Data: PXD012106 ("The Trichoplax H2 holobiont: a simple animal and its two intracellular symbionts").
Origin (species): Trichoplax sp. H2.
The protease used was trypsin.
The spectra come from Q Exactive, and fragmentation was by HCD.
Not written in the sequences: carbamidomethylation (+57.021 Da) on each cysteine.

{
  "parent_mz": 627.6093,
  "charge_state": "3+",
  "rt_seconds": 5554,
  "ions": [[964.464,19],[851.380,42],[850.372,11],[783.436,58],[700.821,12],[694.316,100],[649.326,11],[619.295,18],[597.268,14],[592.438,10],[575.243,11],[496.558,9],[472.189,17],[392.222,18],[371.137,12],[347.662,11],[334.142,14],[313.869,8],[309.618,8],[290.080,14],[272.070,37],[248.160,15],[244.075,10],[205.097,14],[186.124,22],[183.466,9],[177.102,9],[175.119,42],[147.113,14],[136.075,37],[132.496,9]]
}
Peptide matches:
#1 FGEM(+15.99)YTEQGKPSGYDR (0.90)
Elemental formula: C81H117N21O29S
Precursor mass error: +0.7 ppm
Intensity explained: 46%
Backbone bonds with an ion: 7 of 15
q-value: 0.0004
Protein: Dolichyl-diphosphooligosaccharide--protein glycosyltransferase subunit STT3A (TRIADDRAFT_36216, B3S136)
Protein positions: 637-652
Residues whose order the peaks leave open: F1-G2, T6-K10, S12-D15
Identified fragments: 694.316 y6, 175.119 y1, 136.075 Y immonium, 186.124 int GK, 619.295 y11^2, 597.268 y5, 334.142 b3, 205.097 b2, 700.821 y12^2, 347.662 y6^2, 177.102 a2